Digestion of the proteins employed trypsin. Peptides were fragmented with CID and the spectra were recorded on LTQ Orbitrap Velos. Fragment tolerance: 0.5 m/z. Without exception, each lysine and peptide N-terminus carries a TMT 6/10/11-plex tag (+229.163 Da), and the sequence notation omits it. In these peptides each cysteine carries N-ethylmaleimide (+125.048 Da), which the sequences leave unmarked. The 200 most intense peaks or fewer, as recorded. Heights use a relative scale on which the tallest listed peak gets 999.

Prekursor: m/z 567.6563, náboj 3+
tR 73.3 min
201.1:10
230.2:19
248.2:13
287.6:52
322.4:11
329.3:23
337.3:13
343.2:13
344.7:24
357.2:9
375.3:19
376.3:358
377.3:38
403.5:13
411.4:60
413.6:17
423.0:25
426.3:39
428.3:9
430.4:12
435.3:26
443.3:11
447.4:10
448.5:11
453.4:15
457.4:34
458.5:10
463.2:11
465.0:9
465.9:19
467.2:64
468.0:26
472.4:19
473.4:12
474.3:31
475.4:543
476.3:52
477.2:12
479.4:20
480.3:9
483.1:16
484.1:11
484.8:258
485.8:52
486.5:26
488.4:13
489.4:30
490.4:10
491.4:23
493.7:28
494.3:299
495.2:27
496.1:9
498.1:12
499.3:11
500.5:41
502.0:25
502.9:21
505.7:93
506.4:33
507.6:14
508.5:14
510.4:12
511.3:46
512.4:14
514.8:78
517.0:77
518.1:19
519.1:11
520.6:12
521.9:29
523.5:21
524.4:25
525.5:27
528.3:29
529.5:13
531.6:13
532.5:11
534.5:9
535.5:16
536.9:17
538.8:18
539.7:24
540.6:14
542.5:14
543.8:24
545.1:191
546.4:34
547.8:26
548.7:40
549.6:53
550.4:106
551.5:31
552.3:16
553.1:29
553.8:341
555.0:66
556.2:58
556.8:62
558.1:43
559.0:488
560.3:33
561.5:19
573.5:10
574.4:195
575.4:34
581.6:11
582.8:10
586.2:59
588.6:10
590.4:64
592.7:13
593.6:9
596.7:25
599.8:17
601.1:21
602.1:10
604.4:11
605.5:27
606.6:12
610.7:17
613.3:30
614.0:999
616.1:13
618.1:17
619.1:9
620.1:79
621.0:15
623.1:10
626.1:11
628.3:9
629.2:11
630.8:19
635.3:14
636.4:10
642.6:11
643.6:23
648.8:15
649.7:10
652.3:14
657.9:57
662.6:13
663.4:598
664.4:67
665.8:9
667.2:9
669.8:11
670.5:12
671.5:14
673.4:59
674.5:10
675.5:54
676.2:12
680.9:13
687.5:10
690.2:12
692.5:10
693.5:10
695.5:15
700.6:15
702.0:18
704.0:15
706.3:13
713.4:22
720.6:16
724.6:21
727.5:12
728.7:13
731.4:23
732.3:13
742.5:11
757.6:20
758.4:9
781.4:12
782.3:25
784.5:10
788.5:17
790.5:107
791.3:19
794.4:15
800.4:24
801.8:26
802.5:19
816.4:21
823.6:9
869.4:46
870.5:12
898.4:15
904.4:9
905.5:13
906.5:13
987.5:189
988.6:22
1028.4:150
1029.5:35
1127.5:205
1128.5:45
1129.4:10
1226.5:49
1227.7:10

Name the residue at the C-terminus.
The residue is lysine (K).

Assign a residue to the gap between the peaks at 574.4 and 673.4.
The separation is 99.0, consistent with valine (V) at residue mass 99.1.

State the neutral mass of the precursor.
The calculation (m/z − 1.00728) × 3 returns 1699.947 Da.

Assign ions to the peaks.
376.3: y1
475.4: y2
574.4: y3
673.4: y4
329.3: b1
713.4: b4
800.4: b5
1028.4: b6
1127.5: b7
1226.5: b8
614.0: b8++
663.4: b9++
782.3: b5-H2O
505.7: b6-H2O++
377.3: y1 M+1
476.3: y2 M+1
575.4: y3 M+1
674.5: y4 M+1
1029.5: b6 M+1
1128.5: b7 M+1
1227.7: b8 M+1

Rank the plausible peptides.
VVGCSCVVVK - 0.99

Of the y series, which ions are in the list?
y1, y2, y3 and y4.

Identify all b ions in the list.
b1, b4, b5, b6, b7, b8 and b9.

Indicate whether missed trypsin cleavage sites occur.
No.

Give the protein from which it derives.
Small ribosomal subunit protein eS12 (Rps12, P63323), residues 103 to 112.